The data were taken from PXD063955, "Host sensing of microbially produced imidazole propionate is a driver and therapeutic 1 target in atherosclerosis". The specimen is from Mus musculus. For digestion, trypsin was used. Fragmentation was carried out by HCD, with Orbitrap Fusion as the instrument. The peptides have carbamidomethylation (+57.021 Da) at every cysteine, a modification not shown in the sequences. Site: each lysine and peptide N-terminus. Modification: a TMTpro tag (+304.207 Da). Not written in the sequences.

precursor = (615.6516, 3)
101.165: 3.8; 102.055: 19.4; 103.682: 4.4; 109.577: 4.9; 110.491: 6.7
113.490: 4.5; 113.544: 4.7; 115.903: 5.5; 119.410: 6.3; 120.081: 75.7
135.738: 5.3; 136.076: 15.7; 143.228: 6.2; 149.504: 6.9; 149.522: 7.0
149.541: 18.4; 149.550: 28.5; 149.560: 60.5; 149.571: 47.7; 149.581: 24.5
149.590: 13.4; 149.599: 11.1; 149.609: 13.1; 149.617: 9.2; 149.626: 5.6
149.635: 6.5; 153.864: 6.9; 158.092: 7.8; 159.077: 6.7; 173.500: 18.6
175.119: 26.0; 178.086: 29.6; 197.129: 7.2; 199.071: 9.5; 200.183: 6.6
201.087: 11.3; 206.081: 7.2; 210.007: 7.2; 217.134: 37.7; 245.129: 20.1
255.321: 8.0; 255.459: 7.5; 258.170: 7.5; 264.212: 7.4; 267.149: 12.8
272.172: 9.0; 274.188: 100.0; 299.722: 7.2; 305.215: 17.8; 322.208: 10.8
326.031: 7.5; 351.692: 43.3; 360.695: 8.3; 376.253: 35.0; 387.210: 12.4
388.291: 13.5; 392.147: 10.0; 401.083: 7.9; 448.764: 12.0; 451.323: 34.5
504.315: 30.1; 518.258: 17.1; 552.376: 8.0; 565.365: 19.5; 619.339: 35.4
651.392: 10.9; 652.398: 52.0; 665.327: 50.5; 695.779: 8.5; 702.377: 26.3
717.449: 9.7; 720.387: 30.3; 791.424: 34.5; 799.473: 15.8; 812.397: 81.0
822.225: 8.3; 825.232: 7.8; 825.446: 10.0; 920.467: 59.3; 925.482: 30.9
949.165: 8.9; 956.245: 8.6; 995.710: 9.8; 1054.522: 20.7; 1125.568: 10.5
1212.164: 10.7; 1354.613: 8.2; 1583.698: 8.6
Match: AQDTAELFFEDVR
Estimated probability: 99%
Chemical formula: C76[13C]7H126N18[15N]2O27 | Calculated mass: 1843.9277 Da | Intensity explained: 45% | Cleavages seen: 11 of 12 | Protein: Long-chain specific acyl-CoA dehydrogenase, mitochondrial (Acadl, P51174) | Position in protein: 255-267 | Organism: Mus musculus | Neutral mass: 1843.933 Da | Order not shown by the fragments: E10-D11
Fragment annotation: immonium E = 102.06, immonium F = 120.08, y1-NH3 = 158.09, y1 = 175.12, int. AE = 201.09, y2 = 274.19, tag ion = 305.22, b1 = 376.25, int. FED = 392.15, b2 = 504.32, y4 = 518.26, b3 = 619.34, y5 = 665.33, b4-H2O = 702.38, b4 = 720.39, b5 = 791.42, y6 = 812.40, b6 = 920.47, y7 = 925.48, y8 = 1054.52, y9 = 1125.57